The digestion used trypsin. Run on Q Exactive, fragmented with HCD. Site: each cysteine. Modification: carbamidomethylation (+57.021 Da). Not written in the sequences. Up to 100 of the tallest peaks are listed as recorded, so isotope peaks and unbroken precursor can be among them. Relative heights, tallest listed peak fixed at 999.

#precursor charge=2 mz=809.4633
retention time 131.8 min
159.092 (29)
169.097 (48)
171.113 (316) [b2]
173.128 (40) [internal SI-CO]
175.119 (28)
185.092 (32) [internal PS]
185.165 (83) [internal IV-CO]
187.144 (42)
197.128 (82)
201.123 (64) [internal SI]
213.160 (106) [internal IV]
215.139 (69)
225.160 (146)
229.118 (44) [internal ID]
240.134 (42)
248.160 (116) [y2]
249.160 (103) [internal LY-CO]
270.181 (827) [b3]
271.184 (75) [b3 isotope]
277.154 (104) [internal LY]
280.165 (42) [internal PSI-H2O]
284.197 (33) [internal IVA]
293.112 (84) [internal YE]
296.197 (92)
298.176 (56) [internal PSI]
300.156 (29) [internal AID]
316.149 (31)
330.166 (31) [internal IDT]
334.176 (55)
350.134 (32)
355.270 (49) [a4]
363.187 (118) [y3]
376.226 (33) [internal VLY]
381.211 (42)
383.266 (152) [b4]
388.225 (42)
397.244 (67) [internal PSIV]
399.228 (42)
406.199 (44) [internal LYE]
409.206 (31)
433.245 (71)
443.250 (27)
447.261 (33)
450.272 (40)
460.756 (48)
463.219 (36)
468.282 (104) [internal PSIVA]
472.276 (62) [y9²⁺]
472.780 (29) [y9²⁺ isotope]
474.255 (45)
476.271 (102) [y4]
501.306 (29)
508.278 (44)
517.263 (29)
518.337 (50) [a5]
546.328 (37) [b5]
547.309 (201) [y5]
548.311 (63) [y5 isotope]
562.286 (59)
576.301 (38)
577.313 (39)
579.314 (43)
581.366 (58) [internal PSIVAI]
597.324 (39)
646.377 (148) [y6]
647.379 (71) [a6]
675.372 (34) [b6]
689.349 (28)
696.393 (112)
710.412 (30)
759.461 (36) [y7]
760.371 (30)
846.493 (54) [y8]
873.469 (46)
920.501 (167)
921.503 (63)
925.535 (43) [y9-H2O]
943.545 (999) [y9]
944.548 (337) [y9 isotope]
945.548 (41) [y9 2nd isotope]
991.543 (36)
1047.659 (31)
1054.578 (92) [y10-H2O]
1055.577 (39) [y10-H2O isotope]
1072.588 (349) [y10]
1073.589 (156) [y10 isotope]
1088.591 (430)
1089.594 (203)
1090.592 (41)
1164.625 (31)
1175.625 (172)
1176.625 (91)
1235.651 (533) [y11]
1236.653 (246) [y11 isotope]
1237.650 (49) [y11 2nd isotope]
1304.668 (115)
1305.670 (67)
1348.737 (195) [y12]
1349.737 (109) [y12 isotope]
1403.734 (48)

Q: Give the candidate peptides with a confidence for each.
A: {"GIVLYEPSIVAIDTK": "strong, 90%"}

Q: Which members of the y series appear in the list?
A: y2, y3, y4, y5, y6, y7, y8, y9, y10, y11 and y12.

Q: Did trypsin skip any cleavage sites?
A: The peptide contains none.

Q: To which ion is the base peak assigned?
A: The m/z 943.545 peak is y9, meaning the last 9 residues (PSIVAIDTK), charge 1+.

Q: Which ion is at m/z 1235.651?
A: Assignment for m/z 1235.651: y11, i.e. the last 11 residues (YEPSIVAIDTK), charge 1+.